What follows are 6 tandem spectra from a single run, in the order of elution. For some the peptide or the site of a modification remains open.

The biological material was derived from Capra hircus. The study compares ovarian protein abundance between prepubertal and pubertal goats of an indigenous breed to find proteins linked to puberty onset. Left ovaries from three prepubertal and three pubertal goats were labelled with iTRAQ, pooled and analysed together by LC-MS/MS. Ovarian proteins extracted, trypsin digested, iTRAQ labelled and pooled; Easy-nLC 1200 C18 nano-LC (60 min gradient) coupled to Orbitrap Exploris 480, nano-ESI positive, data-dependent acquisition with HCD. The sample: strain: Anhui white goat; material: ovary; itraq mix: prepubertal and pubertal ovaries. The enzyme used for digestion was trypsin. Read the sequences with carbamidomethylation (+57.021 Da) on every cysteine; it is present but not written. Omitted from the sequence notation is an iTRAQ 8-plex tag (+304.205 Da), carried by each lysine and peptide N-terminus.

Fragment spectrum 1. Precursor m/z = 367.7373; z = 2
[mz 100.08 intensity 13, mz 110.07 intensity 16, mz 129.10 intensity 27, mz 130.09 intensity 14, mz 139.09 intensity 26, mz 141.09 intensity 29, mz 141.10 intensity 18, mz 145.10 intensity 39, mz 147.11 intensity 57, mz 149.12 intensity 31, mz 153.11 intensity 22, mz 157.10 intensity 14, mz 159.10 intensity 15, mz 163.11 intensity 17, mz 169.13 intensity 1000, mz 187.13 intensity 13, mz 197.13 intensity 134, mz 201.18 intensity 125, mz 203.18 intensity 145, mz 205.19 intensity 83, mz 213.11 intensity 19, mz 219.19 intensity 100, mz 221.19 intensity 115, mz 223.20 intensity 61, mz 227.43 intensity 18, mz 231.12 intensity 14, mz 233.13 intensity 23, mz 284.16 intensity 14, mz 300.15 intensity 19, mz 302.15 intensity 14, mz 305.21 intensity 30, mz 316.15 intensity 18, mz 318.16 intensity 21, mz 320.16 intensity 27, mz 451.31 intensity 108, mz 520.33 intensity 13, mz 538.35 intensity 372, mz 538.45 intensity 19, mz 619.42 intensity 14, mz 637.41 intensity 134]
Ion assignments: no assignments
Proposed sequence: unidentified

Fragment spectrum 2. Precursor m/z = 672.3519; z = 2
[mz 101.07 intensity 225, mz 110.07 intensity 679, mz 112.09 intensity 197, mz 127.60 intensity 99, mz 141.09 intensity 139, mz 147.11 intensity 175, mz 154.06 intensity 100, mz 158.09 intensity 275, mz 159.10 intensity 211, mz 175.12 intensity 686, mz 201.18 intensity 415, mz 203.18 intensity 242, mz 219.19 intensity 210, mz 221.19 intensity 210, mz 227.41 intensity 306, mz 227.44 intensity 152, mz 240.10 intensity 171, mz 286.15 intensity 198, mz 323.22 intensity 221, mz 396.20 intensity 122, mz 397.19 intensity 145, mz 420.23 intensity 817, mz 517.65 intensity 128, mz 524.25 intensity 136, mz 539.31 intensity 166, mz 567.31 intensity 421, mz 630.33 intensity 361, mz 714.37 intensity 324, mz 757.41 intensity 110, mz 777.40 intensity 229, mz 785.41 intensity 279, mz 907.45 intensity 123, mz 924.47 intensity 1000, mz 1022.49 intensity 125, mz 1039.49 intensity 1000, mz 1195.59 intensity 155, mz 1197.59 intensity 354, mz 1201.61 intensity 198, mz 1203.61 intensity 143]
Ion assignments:
mz,ion
101.07,Imm-Q
112.09,Imm-R-NH3
158.09,y1-NH3
175.12,y1
286.15,y2-NH3
420.23,b1
539.31,a2
567.31,b2
630.33,y5
714.37,b3
757.41,a4
777.40,y6
785.41,b4
907.45,y7-NH3
924.47,y7
Proposed sequence: DFFAQQQR
Confidence in the match: likely, 75%
Other candidates: another sequence or form [long shot, 25%]

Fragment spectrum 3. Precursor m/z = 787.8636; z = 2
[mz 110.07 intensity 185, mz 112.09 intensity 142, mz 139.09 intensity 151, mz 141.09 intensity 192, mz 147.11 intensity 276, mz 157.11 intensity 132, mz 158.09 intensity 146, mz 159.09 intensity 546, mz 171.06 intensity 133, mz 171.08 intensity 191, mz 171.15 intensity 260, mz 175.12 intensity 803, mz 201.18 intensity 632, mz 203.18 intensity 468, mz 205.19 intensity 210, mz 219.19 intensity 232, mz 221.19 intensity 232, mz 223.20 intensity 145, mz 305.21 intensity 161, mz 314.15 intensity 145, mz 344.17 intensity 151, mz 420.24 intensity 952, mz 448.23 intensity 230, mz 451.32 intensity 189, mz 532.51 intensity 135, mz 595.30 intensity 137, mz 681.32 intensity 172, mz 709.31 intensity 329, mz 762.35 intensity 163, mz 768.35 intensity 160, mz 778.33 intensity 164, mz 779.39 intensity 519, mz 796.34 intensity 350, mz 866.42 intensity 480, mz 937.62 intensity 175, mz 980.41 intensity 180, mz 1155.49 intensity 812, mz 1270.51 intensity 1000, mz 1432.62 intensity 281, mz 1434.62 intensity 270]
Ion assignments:
mz,ion
112.09,Imm-R-NH3
158.09,y1-NH3
159.09,Imm-W
175.12,y1
344.17,y2-NH3
420.24,b1
448.23,y3
595.30,y4
681.32,a3
709.31,b3
762.35,y6-NH3
768.35,a4
778.33,b4-H2O
779.39,y6
796.34,b4
866.42,y7
1155.49,y9
Proposed sequence: DCESPSFSWR
Confidence in the match: very likely, 90%
Explained intensity: 51%

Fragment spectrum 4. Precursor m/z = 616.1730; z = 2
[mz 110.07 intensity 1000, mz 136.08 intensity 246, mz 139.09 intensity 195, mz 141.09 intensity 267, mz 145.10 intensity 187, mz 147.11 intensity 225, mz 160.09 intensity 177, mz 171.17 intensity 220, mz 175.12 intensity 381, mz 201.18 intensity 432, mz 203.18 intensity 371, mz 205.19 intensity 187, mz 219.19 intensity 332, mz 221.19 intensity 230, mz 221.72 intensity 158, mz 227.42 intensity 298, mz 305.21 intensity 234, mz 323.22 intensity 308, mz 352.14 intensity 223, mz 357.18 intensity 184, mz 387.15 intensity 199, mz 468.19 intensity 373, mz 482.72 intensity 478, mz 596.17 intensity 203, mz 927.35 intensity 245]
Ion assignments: no assignments
Proposed sequence: unknown

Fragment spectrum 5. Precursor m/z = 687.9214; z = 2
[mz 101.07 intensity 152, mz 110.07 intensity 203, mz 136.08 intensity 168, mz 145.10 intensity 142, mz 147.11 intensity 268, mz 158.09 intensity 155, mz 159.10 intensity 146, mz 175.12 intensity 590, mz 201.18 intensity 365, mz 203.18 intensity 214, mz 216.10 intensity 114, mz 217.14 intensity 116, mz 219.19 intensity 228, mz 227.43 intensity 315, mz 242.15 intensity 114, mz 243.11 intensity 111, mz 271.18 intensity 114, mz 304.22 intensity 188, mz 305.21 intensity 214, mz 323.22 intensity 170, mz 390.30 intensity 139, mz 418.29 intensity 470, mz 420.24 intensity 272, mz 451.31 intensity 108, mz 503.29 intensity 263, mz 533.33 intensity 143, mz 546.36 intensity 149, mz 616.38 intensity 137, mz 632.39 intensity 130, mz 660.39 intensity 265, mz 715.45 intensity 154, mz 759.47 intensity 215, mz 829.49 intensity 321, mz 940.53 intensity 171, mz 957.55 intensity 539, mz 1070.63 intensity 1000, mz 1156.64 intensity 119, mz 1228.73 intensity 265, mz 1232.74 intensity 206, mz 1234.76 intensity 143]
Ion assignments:
mz,ion
101.07,Imm-Q
158.09,y1-NH3
175.12,y1
216.10,internal SQ
242.15,internal QL
243.11,internal QN
271.18,y2-NH3
390.30,a1
418.29,b1
503.29,y4
546.36,b2
616.38,y5
660.39,b3
715.45,y6
759.47,b4
829.49,y7
940.53,y8-NH3
957.55,y8
Proposed sequence: LQNVLSQLR
Confidence in the match: very likely, 95%
Explained intensity: 45%

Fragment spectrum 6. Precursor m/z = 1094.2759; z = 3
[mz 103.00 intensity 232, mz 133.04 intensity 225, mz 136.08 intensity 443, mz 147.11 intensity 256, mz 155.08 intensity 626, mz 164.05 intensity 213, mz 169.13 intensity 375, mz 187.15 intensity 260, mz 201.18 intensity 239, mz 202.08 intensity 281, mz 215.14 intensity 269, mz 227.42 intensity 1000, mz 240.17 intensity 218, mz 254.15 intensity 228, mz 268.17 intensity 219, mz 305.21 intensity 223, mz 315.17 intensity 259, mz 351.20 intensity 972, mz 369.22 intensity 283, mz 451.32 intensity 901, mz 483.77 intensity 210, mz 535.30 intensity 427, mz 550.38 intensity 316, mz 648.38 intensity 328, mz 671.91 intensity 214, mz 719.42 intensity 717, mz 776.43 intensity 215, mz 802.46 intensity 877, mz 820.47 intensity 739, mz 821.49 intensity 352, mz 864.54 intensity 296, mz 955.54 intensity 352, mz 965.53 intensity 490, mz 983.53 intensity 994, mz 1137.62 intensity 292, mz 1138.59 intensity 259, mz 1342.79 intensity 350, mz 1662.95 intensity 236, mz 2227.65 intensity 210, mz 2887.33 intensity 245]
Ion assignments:
mz,ion
133.04,Imm-C(cam)
136.08,Imm-Y
155.08,internal PG
305.21,cleaved tag
315.17,internal ISN
451.32,y1
535.30,b2
550.38,y2
648.38,b3
671.91,y10^2+
719.42,b4
802.46,b5-H2O
820.47,b5
864.54,y5
955.54,a6
965.53,y15^2+
983.53,b6
1137.62,b8
1342.79,y10
Proposed sequence: TELATYPGITISNICPGPVQSNIVK
Confidence in the match: very likely, 90%
Explained intensity: 57%